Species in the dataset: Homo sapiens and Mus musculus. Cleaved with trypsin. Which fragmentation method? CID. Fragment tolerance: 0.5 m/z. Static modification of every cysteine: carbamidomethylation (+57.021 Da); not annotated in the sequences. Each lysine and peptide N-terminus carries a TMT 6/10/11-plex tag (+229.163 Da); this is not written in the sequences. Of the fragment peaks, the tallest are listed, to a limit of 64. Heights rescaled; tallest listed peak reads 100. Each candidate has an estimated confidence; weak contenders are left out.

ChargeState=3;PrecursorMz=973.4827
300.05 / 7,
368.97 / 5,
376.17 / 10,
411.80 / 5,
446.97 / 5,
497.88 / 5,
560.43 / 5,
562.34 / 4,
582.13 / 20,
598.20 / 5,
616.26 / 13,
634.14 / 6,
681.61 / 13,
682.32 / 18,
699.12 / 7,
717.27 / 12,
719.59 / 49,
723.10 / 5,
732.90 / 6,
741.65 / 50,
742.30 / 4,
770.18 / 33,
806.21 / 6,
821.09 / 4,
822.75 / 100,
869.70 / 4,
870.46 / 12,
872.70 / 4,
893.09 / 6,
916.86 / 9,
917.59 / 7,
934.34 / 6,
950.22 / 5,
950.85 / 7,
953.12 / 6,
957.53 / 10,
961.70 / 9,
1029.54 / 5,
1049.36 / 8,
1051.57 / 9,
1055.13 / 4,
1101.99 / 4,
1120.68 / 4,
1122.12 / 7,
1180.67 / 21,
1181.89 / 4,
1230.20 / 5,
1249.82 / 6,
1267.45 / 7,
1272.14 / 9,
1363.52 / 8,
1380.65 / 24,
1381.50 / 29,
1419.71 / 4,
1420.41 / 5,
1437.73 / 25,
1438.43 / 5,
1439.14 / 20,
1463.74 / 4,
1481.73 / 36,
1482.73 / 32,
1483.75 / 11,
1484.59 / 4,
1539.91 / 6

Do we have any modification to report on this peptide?
No modifications to list.

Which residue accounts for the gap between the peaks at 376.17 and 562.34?
Observed difference: 186.17. Matching residue: tryptophan (W). Residue mass: 186.08.

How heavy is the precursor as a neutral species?
With 1.00728 as the proton mass, (m/z − 1.00728) × 3 = 2917.426 Da.

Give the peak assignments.
376.17 (y1 +K), 562.34 (y2 +W), 822.75 (y4 +PY), 1051.57 (y6 +TQ), 1437.73 (y10), 719.59 (y10^2), 770.18 (y11^2 +T), 1180.67 (b9), 1267.45 (b10 +S), 1380.65 (b11 +I), 1481.73 (b12 +T), 741.65 (b12^2), 1120.68 (y7-H2O), 1419.71 (y10-H2O), 1463.74 (b12-H2O), 682.32 (b11-H2O^2 or b11-NH3^2), 1482.73 (b12 isotope)

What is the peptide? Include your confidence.
EAGGDYATWSITPDSSTQPYWK, 0.99

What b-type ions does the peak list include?
b9, b10, b11 and b12.

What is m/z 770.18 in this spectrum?
The ion y11^2 accounts for m/z 770.18: the last 11 residues (TPDSSTQPYWK), charge 2+.